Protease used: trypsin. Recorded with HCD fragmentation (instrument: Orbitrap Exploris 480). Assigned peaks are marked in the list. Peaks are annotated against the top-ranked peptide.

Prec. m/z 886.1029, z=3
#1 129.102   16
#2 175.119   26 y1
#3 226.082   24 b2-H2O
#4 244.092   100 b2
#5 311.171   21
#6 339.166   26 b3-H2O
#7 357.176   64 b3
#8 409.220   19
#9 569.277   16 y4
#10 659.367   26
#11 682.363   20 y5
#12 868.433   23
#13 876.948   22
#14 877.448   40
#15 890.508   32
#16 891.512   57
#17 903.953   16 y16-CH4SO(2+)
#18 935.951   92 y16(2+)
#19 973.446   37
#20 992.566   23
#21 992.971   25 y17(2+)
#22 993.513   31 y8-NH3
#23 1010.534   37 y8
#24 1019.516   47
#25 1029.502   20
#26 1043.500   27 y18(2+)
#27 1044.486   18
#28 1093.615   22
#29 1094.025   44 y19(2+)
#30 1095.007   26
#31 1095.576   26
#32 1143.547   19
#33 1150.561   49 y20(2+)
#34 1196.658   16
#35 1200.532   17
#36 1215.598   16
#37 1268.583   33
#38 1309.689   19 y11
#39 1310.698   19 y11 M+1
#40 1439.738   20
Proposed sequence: ENIITTNPTTDM[Oxidation]EAVSQILQEHR
Reliability: 99%
Modified residues: oxidation on M12; Elemental formula: C110H182N32O42S; Theoretical neutral mass: 2655.2810 Da; Share of listed intensity explained: 52%; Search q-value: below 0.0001; Source protein: Inosine-5'-monophosphate dehydrogenase (guaB, A0A139LT80); Taxon: Bacteroides intestinalis; Measured neutral mass: 2655.287 Da; Stretches of unproven order: E1-N2, P8-M12, E13-V15, S16-I18, Q20-H22